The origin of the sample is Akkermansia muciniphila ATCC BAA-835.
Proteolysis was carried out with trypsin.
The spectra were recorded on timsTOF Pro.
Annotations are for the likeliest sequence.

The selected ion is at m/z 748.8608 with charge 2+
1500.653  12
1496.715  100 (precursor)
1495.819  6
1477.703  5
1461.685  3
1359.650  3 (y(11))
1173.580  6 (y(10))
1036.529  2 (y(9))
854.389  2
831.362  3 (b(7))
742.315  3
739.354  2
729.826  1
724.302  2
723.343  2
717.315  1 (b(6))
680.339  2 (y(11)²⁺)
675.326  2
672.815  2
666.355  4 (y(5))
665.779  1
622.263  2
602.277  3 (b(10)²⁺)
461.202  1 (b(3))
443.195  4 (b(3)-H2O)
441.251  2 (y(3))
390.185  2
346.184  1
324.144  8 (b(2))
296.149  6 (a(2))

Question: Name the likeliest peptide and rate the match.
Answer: HWHGAQNPQFFK
Est. probability: 99%

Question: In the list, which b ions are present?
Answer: b2, b3, b6, b7 and b10.